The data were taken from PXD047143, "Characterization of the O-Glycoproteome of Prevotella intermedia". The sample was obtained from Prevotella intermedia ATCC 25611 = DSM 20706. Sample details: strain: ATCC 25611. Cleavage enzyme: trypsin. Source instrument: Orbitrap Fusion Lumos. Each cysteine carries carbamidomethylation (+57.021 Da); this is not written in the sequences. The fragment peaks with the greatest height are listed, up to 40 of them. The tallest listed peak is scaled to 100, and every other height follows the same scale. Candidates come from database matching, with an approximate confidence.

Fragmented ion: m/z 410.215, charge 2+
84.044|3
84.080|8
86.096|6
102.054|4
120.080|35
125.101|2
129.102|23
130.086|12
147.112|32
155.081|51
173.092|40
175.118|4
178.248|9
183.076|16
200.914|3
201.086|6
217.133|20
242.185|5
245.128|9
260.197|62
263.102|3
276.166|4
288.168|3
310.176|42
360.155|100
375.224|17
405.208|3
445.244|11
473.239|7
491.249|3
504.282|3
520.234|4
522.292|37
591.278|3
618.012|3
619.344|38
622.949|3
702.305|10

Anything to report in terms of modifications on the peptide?
No reportable modification.

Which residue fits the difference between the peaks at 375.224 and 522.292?
The two peaks differ by 147.068; this matches phenylalanine (F), residue mass 147.068.

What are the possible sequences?
EAPFDLK
Probability correct: 0.98

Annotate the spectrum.
| m/z | ion |
|---|---|
| 147.112 | y1+ |
| 260.197 | y2+ |
| 375.224 | y3+ |
| 522.292 | y4+ |
| 619.344 | y5+ |
| 310.176 | y5++ |
| 201.086 | b2+ |
| 129.102 | y1-H2O+ |
| 130.086 | y1-NH3+ |
| 242.185 | y2-H2O+ |
| 504.282 | y4-H2O+ |
| 183.076 | b2-H2O+ |
| 102.054 | a1+ |
| 173.092 | a2+ |
| 217.133 | int(PF-CO) |
| 245.128 | int(PF) |
| 263.102 | int(FD) |
| 360.155 | int(PFD) |
| 473.239 | int(PFDL) |
| 84.044 | Imm-E-H2O |
| 84.080 | Imm-K-NH3 |
| 86.096 | Imm-L/I |
| 120.080 | Imm-F |

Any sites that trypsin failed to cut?
Count: 0.

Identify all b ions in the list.
b2.

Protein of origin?
Uncharacterized protein (CTM46_00600, A0A2D3LHS1), residues 635 to 641; the same sequence is also encoded elsewhere (other genes: 13).

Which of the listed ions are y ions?
y1, y2, y3, y4 and y5.